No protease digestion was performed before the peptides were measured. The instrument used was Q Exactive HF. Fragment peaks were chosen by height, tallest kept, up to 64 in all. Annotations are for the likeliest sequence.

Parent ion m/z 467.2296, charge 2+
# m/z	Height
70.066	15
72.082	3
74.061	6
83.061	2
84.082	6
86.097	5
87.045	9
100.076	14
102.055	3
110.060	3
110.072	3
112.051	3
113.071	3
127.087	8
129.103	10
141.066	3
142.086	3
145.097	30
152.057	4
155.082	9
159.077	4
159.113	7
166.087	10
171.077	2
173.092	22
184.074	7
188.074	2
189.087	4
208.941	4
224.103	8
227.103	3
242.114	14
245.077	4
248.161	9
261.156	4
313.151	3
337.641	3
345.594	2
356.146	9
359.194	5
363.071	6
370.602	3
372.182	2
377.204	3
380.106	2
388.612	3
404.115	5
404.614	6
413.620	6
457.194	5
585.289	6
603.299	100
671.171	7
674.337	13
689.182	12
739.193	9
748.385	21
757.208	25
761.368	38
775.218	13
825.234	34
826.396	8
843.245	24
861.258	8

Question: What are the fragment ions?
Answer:
| m/z | ion |
|---|---|
| 70.066 | imm(P) |
| 74.061 | imm(T) |
| 84.082 | imm(K-NH3) |
| 102.055 | imm(E) |
| 129.103 | y1-H2O |
| 141.066 | internal-SA-H2O |
| 145.097 | a2 |
| 155.082 | b2-H2O |
| 159.077 | internal-SA |
| 171.077 | internal-TS-H2O |
| 173.092 | b2 |
| 189.087 | internal-TS |
| 227.103 | internal-PE |
| 242.114 | b3-H2O |
| 248.161 | y2 |
| 313.151 | b4-H2O |
| 356.146 | internal-PEE |
| 359.194 | y3-H2O |
| 372.182 | y7-H2O++ |
| 377.204 | y3 |
| 457.194 | internal-PEET |
| 585.289 | y5-H2O |
| 603.299 | y5 |
| 674.337 | y6 |
| 761.368 | y7 |

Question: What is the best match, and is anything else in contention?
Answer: ATSAPEETK
Est. probability: 0.99

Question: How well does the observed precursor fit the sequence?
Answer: The deviation from the calculated m/z of 467.2298 is -0.5 ppm.

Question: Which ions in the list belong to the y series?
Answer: y2, y3, y5, y6 and y7.

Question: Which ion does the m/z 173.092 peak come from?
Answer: It is b2 at m/z 173.092: the first 2 residues (AT), charge 1+.